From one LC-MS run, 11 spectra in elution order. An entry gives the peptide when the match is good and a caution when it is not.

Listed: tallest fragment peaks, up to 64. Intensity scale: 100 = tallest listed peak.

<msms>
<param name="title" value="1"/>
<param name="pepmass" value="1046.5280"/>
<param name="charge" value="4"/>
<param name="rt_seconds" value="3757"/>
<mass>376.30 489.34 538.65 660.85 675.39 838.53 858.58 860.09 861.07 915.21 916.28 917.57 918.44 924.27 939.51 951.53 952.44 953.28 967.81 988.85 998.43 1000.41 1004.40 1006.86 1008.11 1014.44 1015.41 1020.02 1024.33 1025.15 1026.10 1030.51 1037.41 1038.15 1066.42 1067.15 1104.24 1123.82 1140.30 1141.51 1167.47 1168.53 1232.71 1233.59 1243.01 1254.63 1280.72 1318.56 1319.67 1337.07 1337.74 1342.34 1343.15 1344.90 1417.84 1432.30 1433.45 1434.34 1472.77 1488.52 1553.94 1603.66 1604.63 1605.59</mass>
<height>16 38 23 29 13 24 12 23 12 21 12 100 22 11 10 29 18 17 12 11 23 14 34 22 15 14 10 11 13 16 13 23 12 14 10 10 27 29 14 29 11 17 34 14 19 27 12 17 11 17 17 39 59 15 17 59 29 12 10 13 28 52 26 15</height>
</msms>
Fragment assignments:
  376.30 y1
  660.85 y7++
  860.09 y11++
  917.57 y18+++
  924.27 y12++
  1038.15 y14++
  1066.42 y15++
  1104.24 b15++
  1123.82 y24+++
  1140.30 y16++
  1168.53 b16++ or b8-H2O
  1232.71 b17++
  1417.84 y8-H2O
  1553.94 b23++
Best match: (tmt)-NIC(nem)EGGEEMDNK(tmt)FGVEQPEGDEDLTK(tmt)EK(tmt) with an M+1 precursor
P(correct): 98%
Calculated mass: 4181.0592 Da; Share of listed intensity explained: 27%; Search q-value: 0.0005

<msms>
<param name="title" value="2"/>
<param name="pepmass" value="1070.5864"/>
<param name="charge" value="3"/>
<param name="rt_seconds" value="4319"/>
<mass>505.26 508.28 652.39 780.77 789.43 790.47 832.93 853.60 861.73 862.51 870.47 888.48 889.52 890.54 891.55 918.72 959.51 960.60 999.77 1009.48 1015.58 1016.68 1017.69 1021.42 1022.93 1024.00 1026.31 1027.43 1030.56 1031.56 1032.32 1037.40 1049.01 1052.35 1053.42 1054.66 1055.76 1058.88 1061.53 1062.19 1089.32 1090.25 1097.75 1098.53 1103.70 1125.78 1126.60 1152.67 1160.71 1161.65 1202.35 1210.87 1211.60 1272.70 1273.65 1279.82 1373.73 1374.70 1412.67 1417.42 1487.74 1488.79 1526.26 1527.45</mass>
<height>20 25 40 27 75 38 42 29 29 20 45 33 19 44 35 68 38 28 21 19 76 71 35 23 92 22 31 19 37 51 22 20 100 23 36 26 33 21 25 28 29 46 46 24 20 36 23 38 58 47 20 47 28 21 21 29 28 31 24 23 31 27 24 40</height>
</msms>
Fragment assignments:
  505.26 y2
  508.28 b5++
  652.39 y3
  789.43 y4
  790.47 y4 isotope
  888.48 y5
  889.52 y5 isotope
  918.72 b12++
  959.51 y6
  960.60 y6 isotope
  1015.58 b5
  1026.31 b14++
  1030.56 y7
  1049.01 y16++
  1090.25 b15++
  1097.75 y17++
  1125.78 b16++
  1210.87 b18++
  1211.60 y19++
  1272.70 y9
  1373.73 y10
  1417.42 b21++
Best match: (tmt)-AK(tmt)ELDPTNMTYITNQAAVHFEK(tmt) with an M+1 precursor
P(correct): 98%
Calculated mass: 3207.7207 Da; Share of listed intensity explained: 40%; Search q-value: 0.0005

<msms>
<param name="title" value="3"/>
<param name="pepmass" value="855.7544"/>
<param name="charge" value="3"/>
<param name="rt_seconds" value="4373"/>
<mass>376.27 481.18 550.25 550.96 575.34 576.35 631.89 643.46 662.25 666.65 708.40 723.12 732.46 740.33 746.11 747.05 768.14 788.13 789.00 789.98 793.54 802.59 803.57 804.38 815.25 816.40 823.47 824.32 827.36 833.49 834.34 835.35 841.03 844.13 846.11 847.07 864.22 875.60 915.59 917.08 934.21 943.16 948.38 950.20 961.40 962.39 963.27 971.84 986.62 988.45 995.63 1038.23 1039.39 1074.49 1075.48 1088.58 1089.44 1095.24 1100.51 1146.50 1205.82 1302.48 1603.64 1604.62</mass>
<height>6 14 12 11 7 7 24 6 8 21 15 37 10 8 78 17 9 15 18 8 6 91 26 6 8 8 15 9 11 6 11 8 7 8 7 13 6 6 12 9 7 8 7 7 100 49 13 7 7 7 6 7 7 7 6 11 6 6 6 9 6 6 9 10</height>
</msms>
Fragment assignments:
  481.18 y9++
  550.25 b7++
  575.34 y5
  631.89 b8++
  643.46 b3
  662.25 y6
  740.33 b4
  746.11 b9++
  789.00 y13-H2O++
  793.54 b10-H2O++
  802.59 b10++
  864.22 y8
  943.16 b13-H2O++
  961.40 y9 or y16++
  986.62 b14-H2O++
  995.63 b14++
  1074.49 y10
  1088.58 b16++
  1146.50 b17++
  1302.48 y11
  1603.64 b10
  1604.62 b10 isotope
Best match: (tmt)-LHYPMVEYC(nem)IPTTSGEDVR with an M+1 precursor
P(correct): 99%
Calculated mass: 2563.2290 Da; Share of listed intensity explained: 49%; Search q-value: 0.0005

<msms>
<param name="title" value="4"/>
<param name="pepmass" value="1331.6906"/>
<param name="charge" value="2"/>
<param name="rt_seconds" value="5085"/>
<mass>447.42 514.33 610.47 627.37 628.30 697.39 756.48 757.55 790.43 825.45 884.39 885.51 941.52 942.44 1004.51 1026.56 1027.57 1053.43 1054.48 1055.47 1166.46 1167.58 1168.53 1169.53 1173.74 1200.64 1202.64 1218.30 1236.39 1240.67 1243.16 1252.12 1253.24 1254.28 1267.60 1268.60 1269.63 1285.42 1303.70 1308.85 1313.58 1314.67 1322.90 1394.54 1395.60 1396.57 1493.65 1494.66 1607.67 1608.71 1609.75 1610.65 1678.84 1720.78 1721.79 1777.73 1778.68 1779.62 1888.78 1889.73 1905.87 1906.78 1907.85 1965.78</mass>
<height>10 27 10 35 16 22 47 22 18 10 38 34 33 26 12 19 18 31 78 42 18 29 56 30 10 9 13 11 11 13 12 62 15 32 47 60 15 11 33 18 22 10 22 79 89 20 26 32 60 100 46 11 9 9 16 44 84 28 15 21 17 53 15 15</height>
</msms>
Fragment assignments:
  447.42 y2
  514.33 b2
  610.47 y3
  627.37 b3
  628.30 b3 isotope
  697.39 y4
  756.48 b4
  757.55 b4 isotope
  825.45 y5
  884.39 b5
  941.52 b6
  1026.56 a7 or b14++
  1053.43 y6
  1054.48 b7
  1055.47 b7 isotope
  1166.46 y7
  1168.53 b8
  1169.53 b8 isotope
  1267.60 b9
  1394.54 y8
  1493.65 y9
  1607.67 y10
  1608.71 b11
  1609.75 b11 isotope
  1720.78 y11
  1777.73 y12
  1888.78 y13-NH3
  1889.73 y13-NH3 isotope
  1905.87 y13
Best match: (tmt)-HFIEQGINVC(nem)LC(nem)QSYAK(tmt) with an M+1 precursor
P(correct): 99%
Calculated mass: 2660.3497 Da; Share of listed intensity explained: 53%; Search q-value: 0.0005

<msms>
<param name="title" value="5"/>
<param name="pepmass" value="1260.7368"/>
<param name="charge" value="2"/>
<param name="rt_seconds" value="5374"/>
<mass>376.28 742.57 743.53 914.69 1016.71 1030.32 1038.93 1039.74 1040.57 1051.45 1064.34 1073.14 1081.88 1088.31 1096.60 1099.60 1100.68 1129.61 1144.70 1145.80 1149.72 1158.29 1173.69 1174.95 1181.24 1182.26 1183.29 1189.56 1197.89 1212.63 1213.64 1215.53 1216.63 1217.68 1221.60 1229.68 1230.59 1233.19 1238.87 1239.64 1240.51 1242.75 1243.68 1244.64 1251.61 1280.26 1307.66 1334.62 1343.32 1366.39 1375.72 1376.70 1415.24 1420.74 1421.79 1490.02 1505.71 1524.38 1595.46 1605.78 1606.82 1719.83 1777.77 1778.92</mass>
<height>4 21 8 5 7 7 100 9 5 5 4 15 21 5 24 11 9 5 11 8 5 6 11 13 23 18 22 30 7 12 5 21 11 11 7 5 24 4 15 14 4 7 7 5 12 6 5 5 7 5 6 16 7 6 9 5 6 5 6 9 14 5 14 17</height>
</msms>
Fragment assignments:
  376.28 y1
  742.57 y4
  743.53 y4 isotope
  914.69 b4
  1038.93 y12++
  1096.60 y13++
  1099.60 y6
  1100.68 y6 isotope
  1144.70 b6
  1145.80 b6 isotope
  1212.63 y7
  1213.64 y7 isotope
  1307.66 b7
  1375.72 y8
  1420.74 b8
  1605.78 y10
  1777.77 b10
  1778.92 b10 isotope
Best match: (tmt)-VDK(tmt)ITEYLC(nem)EPLRK(tmt) with an M+1 precursor
P(correct): 99%
Calculated mass: 2518.4438 Da; Share of listed intensity explained: 37%; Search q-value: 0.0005

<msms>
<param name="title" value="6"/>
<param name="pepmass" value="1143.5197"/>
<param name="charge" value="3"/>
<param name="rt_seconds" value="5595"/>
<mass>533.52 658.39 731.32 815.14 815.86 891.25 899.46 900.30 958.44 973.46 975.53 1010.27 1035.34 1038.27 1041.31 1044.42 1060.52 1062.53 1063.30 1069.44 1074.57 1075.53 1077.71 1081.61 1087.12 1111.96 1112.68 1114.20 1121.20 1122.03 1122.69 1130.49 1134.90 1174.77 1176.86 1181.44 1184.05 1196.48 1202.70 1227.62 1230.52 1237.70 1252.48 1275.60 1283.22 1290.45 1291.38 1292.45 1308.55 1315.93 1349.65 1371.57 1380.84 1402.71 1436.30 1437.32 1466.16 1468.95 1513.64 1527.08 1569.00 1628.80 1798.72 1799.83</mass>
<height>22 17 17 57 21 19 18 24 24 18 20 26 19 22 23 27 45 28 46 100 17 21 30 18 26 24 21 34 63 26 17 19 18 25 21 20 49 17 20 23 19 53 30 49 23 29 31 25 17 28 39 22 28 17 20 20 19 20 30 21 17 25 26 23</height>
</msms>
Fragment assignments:
  731.32 y6 or b5
  815.14 y13++
  900.30 b15++
  973.46 b7
  1044.42 b8 or y9-H2O
  1060.52 b18-H2O++
  1062.53 y9
  1069.44 b18++
  1290.45 y10
  1513.64 y12-H2O or b26++
  1628.80 y13
Best match: (tmt)-TGLDDLEASSSYSN(deam)EPQLC(nem)PYAAAGEC(nem)R with an M+1 precursor
P(correct): 55%
Other contenders: (tmt)-TGLDDLEASSSYSNEPQLC(nem)PYAAAGEC(nem)R with an M+2 precursor, probability 20%
A deamidated peptide is hard to tell from a heavier isotope of the unmodified one.

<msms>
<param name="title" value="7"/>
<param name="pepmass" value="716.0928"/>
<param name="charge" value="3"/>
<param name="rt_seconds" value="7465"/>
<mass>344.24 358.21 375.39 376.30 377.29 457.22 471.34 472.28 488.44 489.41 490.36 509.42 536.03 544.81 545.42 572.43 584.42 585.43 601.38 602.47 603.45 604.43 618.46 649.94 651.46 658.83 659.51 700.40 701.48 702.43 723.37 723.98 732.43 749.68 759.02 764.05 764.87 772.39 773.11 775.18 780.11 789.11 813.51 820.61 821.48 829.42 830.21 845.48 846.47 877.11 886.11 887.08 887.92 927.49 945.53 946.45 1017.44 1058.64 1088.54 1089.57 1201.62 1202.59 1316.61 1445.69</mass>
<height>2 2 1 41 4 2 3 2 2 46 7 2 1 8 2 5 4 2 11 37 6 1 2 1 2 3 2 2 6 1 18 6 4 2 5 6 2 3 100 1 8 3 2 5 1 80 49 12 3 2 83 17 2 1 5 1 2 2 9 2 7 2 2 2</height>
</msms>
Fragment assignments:
  376.30 y1
  377.29 y1 isotope
  471.34 y2-H2O
  489.41 y2
  544.81 b8++
  584.42 y3-H2O
  585.43 y3-H2O isotope
  601.38 b9++ or b3-NH3
  602.47 y3
  603.45 y3 isotope
  658.83 b10++
  701.48 y4
  702.43 y4 isotope
  723.37 b11++
  732.43 b4
  764.05 b12-H2O++
  773.11 b12++
  829.42 b13++ or y13++
  845.48 b5
  846.47 b5 isotope
  886.11 b14++
  945.53 y6
  946.45 y6 isotope
  1017.44 b7
  1058.64 y7
  1088.54 b8
  1089.57 b8 isotope
  1201.62 b9
  1202.59 b9 isotope
  1445.69 b11
Best match: (tmt)-IFQNLN(deam)GALDEVILK(tmt)
P(correct): 95%
Calculated mass: 2145.2451 Da; Share of listed intensity explained: 77%; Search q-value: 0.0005

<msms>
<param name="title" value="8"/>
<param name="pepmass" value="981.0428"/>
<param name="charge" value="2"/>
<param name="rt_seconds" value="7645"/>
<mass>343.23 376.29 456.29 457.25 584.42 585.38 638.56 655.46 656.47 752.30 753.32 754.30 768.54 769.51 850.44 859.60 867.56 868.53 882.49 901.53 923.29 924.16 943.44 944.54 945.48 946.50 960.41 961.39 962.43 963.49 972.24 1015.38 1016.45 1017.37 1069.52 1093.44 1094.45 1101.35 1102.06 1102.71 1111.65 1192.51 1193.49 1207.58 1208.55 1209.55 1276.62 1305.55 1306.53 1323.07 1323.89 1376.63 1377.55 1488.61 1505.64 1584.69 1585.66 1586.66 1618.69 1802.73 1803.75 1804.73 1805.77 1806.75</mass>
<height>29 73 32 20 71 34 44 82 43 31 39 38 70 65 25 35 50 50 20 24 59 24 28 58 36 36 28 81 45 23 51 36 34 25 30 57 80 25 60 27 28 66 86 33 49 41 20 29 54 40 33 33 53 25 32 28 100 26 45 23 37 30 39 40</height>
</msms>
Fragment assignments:
  343.23 b1
  376.29 y1
  456.29 b2
  584.42 b3
  585.38 b3 isotope
  655.46 b4
  656.47 b4 isotope
  768.54 b5
  850.44 y4
  867.56 b6
  960.41 y5-H2O
  1093.44 y6
  1192.51 y7
  1305.55 y8
  1376.63 y9
  1584.69 b11
Best match: (tmt)-LLQAIVDQC(nem)MDK(tmt) with an M+1 precursor
P(correct): 85%
Other contenders: (tmt)-LLQ(deam)AIVDQC(nem)MDK(tmt), probability 10%
A deamidated peptide is hard to tell from a heavier isotope of the unmodified one.
Calculated mass: 1959.0575 Da; Share of listed intensity explained: 28%; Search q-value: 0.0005

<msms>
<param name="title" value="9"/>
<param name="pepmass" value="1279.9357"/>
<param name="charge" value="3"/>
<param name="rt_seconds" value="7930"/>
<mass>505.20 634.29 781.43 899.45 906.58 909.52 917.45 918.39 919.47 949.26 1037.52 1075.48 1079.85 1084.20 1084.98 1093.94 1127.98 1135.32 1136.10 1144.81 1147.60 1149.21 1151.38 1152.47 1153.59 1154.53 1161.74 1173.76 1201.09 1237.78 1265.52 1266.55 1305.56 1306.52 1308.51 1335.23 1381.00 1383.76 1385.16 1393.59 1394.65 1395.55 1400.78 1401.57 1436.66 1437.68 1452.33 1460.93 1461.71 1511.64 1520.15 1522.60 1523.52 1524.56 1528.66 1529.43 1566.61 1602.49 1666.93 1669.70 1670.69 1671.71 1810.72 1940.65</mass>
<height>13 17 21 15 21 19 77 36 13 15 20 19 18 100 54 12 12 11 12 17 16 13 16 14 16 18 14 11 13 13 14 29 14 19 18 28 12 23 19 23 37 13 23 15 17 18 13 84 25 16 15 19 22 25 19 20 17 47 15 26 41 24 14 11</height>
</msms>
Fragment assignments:
  505.20 y2
  634.29 y3
  781.43 y4
  899.45 b6-H2O
  906.58 b13++
  909.52 y5
  917.45 b6
  918.39 b6 isotope
  1037.52 y6
  1075.48 b16-H2O++
  1084.20 b16++
  1149.21 b17-H2O++
  1201.09 y16++
  1265.52 y7
  1266.55 y17++
  1305.56 b9
  1393.59 y8
  1400.78 b20++
  1436.66 b10
  1437.68 b10 isotope
  1460.93 y20++
  1511.64 y21++
  1522.60 y9
  1523.52 y9 isotope
  1528.66 b22++
  1602.49 b23++
  1666.93 b24++
  1669.70 y10
Best match: (tmt)-ELDQTTPQYMEN(deam)MEQVFEQC(nem)QQFEEK(tmt) with an M+1 precursor
P(correct): 50%
Other contenders: (tmt)-ELDQTTPQYMENMEQVFEQ(deam)C(nem)QQFEEK(tmt) with an M+1 precursor, probability 15%; (tmt)-ELDQTTPQ(deam)YMENMEQVFEQC(nem)QQFEEK(tmt) with an M+1 precursor, probability 15%

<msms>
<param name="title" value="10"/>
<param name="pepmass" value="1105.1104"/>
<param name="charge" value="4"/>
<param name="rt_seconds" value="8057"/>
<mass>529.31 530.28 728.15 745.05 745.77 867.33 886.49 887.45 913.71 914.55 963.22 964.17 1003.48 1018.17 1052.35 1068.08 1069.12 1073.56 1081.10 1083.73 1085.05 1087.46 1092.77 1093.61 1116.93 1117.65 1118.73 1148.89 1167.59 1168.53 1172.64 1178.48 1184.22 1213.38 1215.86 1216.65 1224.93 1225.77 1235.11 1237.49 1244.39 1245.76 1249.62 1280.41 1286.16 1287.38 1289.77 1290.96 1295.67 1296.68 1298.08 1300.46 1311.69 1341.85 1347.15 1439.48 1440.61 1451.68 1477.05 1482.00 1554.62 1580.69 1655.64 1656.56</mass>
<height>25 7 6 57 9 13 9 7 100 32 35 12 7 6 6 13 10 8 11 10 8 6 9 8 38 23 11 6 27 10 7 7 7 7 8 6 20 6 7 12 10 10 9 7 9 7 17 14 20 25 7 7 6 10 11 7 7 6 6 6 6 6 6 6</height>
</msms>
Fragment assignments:
  529.31 b3
  530.28 b3 isotope
  745.05 y20+++
  886.49 b6
  913.71 y16++
  963.22 y17++
  1068.08 y19++
  1083.73 b19-H2O++ or y30+++
  1092.77 b19++
  1116.93 y20++
  1167.59 b9
  1168.53 b9 isotope
  1215.86 y22-H2O++
  1224.93 y22++ or b10
  1295.67 b23++
  1296.68 y36+++
  1347.15 y24++
  1482.00 b26++
Best match: (tmt)-VSIPPYPIAGGVDDLDEDTPPIVPQFPGTVAK(tmt)PAGSLAR with an M+2 precursor
P(correct): 60%

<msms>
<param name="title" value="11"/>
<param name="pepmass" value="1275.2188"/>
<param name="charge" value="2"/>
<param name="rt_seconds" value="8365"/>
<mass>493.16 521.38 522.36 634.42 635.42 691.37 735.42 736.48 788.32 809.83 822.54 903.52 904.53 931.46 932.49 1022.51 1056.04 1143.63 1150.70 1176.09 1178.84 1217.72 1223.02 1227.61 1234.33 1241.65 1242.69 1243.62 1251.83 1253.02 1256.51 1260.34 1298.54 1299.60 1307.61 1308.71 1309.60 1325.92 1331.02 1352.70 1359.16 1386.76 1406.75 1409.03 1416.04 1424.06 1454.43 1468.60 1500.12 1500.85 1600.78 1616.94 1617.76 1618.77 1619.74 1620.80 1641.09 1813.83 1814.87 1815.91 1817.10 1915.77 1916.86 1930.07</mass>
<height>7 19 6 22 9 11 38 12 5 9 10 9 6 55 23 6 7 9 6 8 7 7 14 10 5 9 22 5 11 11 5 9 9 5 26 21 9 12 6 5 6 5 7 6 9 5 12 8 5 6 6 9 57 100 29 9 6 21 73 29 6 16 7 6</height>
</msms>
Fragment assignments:
  493.16 a3
  521.38 b3
  522.36 b3 isotope
  634.42 b4
  635.42 b4 isotope
  735.42 b5
  736.48 b5 isotope
  809.83 y14++
  822.54 y5
  903.52 a7 or y6-H2O
  931.46 b7
  932.49 b7 isotope
  1022.51 y7
  1241.65 b11
  1298.54 b12
  1299.60 b12 isotope
  1307.61 y10
  1308.71 y10 isotope
  1406.75 y11
  1600.78 y14-NH3
  1617.76 y14
  1813.83 y16
Best match: (tmt)-AGYITPVPGGVGPMTVAMLMK(tmt) with an M+1 precursor
P(correct): 90%
Calculated mass: 2547.4033 Da; Share of listed intensity explained: 42%; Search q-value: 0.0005

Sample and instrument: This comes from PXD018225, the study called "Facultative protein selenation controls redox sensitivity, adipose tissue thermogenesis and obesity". Taxonomy: Mus musculus. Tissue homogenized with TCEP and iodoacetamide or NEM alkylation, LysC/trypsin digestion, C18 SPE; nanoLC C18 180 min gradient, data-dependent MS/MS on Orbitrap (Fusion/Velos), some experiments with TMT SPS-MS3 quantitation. Protease: trypsin. Acquisition: CID on LTQ Orbitrap Velos. Fragment m/z values are accurate only to about 0.5.